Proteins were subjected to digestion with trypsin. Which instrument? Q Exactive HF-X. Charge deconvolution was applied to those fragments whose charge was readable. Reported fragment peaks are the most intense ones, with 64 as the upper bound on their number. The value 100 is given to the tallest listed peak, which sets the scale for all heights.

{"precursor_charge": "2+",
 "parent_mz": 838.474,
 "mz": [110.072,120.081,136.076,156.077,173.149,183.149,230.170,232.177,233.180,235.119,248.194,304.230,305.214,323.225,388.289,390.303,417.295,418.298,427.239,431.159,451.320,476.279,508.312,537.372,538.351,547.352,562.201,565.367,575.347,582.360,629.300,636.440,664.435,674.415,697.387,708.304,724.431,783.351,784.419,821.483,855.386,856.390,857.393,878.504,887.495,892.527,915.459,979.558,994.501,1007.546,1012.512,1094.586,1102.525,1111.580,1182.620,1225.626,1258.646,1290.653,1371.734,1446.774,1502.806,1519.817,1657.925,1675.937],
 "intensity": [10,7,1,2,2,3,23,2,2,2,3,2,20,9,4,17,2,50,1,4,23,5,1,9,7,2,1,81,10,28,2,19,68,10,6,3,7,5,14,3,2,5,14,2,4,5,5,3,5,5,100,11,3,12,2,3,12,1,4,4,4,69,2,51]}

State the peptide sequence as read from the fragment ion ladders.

The precursor ion at m/z 838.474 carries charge 2+, so its neutral mass is 1674.933 Da.

y ladder, starting at 19.018 for water plus a proton, read from the C-terminus:
y1 451.320: +432.302 = K(+304.21)
y2 582.360: +131.040 = M
y3 697.387: +115.027 = D
y4 784.419: +87.032 = S
y5 915.459: +131.040 = M
y6 1012.512: +97.053 = P
y7 1111.580: +99.068 = V
y8 1258.646: +147.066 = F
Final y -> MH+: 417.29 = L/I with the terminal +304.21

The b ladder begins at 1.007 (a proton) and is read from the N-terminus:
b1 418.298: +417.291 = L/I with the terminal +304.21
b2 565.367: +147.069 = F
b3 664.435: +99.068 = V
b5 892.527: +228.092 = tentatively D + L/I, or E + V, or M + P, or N + N, order unknown
b6 979.558: +87.031 = S
b7 1094.586: +115.028 = D
b8 1225.626: +131.040 = M
Step from the final b ion to the whole peptide (MH+ - H2O): 432.30 = K(+304.21)

The peptide in the match is [TMTpro]-LFVPMSDMK[TMTpro], at 1674.933 Da by calculation. The masses do not tell L from I, so that choice is not read from the ladders.

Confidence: 99%
Fragment assignments:
m/z 451.320: y1
m/z 582.360: y2
m/z 697.387: y3
m/z 784.419: y4
m/z 915.459: y5
m/z 1012.512: y6
m/z 1111.580: y7
m/z 1258.646: y8
m/z 418.298: b1
m/z 565.367: b2
m/z 664.435: b3
m/z 892.527: b5
m/z 979.558: b6
m/z 1094.586: b7
m/z 1225.626: b8
m/z 994.501: y6-18
m/z 547.352: b2-18
m/z 390.303: a1
m/z 537.372: a2
m/z 636.440: a3
m/z 1675.937: precursor
m/z 431.159: int(PMSD)
m/z 562.201: int(PMSDM)
m/z 120.081: imm F
m/z 305.214: tag ion